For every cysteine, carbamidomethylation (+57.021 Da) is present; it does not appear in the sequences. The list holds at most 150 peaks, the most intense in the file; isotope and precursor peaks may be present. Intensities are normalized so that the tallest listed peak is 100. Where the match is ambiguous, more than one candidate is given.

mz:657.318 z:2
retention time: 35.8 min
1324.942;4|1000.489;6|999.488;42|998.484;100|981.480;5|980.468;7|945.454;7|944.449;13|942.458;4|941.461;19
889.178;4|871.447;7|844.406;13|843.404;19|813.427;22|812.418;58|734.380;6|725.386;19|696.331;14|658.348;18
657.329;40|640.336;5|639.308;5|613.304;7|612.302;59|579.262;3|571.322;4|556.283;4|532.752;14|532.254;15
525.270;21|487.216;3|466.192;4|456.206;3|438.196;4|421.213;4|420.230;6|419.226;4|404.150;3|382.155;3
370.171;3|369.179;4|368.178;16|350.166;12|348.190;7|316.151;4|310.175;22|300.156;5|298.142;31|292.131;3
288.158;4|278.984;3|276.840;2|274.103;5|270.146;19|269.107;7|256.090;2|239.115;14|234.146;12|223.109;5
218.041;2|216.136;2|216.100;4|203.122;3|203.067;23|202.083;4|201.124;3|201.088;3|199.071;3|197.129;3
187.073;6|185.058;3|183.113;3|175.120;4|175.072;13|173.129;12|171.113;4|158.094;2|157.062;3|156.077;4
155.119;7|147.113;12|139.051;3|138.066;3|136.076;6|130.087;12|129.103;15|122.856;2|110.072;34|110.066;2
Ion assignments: 147.113 y1 +K | 310.175 y2 +Y | 525.270 y4 +SQ | 612.302 y5 +S | 725.386 y6 +L | 812.418 y7 +S | 941.461 y8 +E | 998.484 y9 +G | 556.283 y10++ +I | 203.067 b2 +N(+0.98)S | 316.151 b3 +I | 129.103 y1-H2O | 130.087 y1-NH3 | 421.213 y3-NH3 | 980.468 y9-H2O | 185.058 b2-H2O | 298.142 b3-H2O | 175.072 a2 | 288.158 a3 | 171.113 internal IG | 173.129 internal SI-CO | 183.113 internal SI-H2O | 187.073 internal GE | 201.124 internal SI | 216.100 internal SQ | 274.103 internal GES | 292.131 internal QY | 300.156 internal IGE | 466.192 internal SSQY | 136.076 immonium Y | 613.304 y5 13C | 813.427 y7 13C | 942.458 y8 13C | 981.480 y9-H2O 13C | 999.488 y9 13C | 1000.489 y9 13C2
Assignment: N(+0.98)SIGESLSSQYK
Estimated confidence: 0.99
Other possibilities: none found
Calculated monoisotopic mass: 1312.6147 Da
Intensity explained: 58%
Source protein: Transmembrane protein 200A (TMEM200A, Q86VY9)
Position in protein: 349-360
Order taken from the database: N1-S2, S9-Q10

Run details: Source organism: Homo sapiens. Spectra were acquired by HCD fragmentation.